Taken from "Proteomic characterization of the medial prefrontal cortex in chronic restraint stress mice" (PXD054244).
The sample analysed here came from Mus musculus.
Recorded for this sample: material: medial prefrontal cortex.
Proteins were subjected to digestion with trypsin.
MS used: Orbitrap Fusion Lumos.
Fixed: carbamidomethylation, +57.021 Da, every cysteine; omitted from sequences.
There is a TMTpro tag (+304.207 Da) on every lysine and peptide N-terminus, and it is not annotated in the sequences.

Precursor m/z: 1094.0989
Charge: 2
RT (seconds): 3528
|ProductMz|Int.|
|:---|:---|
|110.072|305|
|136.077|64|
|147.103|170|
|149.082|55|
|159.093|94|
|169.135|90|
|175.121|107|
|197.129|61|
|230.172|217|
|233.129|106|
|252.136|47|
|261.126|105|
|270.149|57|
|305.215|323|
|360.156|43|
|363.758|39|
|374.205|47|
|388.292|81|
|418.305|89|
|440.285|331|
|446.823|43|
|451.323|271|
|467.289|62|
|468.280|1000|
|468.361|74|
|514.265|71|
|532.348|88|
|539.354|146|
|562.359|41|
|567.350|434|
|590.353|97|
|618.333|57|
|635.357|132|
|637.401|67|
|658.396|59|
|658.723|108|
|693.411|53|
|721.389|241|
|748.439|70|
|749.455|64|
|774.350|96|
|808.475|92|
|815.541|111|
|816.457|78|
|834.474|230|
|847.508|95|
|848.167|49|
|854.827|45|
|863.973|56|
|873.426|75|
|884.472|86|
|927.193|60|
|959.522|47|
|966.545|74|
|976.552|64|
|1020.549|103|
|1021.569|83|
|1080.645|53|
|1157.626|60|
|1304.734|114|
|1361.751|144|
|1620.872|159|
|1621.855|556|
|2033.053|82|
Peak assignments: b(1) = 468.28, b(2) = 567.35, a(1) = 440.29, whole tag = 305.22, y(14) = 1620.87, a(2) = 539.35, y(5) = 635.36, y(1) = 175.12, y(7) = 847.51, y(6) = 748.44, y(8) = 976.55, immonium Y = 136.08, y(5)-NH3 = 618.33, y(8)-NH3 = 959.52
Matches:
1. YVPYGPVMEVLPYLSR, near certain, 99%
Precursor error: +2.8 ppm; Explained intensity: 37%; Cleavages seen: 7 of 15; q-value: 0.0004; From protein: Proline dehydrogenase 1, mitochondrial (Prodh, Q9WU79); Residues: 547-562; Protein's organism: Mus musculus; Precursor neutral mass: 2186.183 Da